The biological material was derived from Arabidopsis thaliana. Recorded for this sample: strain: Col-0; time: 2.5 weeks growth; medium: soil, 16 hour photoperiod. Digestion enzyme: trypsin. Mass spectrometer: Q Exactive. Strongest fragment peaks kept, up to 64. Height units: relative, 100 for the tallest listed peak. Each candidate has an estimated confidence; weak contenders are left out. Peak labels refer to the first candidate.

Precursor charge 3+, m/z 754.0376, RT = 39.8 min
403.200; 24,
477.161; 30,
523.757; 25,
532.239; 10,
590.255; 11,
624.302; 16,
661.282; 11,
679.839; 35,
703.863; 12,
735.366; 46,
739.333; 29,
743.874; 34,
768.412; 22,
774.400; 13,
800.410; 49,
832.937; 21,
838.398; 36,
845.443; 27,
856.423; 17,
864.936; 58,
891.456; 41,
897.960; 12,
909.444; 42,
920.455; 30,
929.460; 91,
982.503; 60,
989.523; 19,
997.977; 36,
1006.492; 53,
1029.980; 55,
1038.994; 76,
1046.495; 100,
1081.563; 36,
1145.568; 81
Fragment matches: 624.302: y5, 739.333: y6, 838.398: y7, 909.444: y8, 1046.495: y9, 523.757: y9^2, 1145.568: y10, 679.839: y12^2, 743.874: y13^2, 800.410: y14^2, 864.936: y15^2, 929.460: y16^2, 403.200: b3, 532.239: b4, 661.282: b5, 774.400: y7-64, 845.443: y8-64, 982.503: y9-64, 1081.563: y10-64, 735.366: y13-17^2, 768.412: y14-64^2, 832.937: y15-64^2, 856.423: y15-17^2, 920.455: y16-18^2, 1029.980: y17-17^2, 997.977: b17-18^2, 477.161: int(W[Dioxidation]EE)
What it could be:
- AIW[Dioxidation]EELQNVVHAVDQM[Oxidation]TTK (highly likely, 85%)
Monoisotopic mass: 2259.0841 Da
Matched intensity: 82%
Backbone bonds with an ion: 11 of 18
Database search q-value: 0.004
From protein: Protein BOLA4, chloroplastic/mitochondrial (BOLA4, Q9LF68)
Location: 154-172
Organism: Arabidopsis thaliana
Neutral mass: 2259.091 Da
Order not fixed by the main ion series: A1-W3, N8-V9, Q15-K19